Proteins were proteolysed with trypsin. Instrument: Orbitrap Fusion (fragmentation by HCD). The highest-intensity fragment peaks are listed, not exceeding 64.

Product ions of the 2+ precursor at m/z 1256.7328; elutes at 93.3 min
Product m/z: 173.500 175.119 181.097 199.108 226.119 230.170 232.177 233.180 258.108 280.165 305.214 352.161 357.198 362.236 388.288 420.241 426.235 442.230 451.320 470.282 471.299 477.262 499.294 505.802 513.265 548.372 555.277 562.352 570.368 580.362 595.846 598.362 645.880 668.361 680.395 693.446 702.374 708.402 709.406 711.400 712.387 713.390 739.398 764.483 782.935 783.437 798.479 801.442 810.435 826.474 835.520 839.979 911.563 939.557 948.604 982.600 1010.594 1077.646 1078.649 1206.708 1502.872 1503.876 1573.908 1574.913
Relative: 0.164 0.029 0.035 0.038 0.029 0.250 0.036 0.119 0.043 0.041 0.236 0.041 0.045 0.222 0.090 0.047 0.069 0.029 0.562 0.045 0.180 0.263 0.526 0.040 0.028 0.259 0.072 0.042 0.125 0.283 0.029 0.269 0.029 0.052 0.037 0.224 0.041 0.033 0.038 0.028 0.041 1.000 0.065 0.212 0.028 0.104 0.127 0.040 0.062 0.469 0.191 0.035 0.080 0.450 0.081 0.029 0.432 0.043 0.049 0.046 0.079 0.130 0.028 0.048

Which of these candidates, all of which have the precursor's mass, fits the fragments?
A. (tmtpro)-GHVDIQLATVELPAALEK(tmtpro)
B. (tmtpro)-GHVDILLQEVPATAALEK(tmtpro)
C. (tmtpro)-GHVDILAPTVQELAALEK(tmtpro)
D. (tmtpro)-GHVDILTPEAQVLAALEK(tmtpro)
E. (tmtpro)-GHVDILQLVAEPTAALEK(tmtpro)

Best fit: C
Matched b and y fragment ions: 10 for A, 12 for B, 17 for C, 14 for D and 12 for E.

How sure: 99%
What each peak is:
m/z 181.10: int PT-H2O
m/z 199.11: int PT
m/z 258.11: int QE
m/z 305.21: tag ion
m/z 352.16: int HVD
m/z 362.24: b1
m/z 426.24: int PTVQ
m/z 442.23: int QELA
m/z 451.32: y1
m/z 471.30: a2
m/z 499.29: b2
m/z 555.28: int PTVQE
m/z 562.35: y2-H2O
m/z 570.37: a3
m/z 580.36: y2
m/z 595.85: b9-H2O++
m/z 598.36: b3
m/z 668.36: int PTVQEL
m/z 693.45: y3
m/z 709.41: b11-H2O++
m/z 713.39: b4
m/z 764.48: y4
m/z 782.94: b12++
m/z 798.48: a5
m/z 826.47: b5
m/z 835.52: y5
m/z 911.56: a6
m/z 939.56: b6
m/z 948.60: y6
m/z 982.60: a7
m/z 1010.59: b7
m/z 1077.65: y7
m/z 1078.65: y7 isotope
m/z 1502.87: y11
m/z 1503.88: y11 isotope
m/z 1573.91: y12
m/z 1574.91: y12 isotope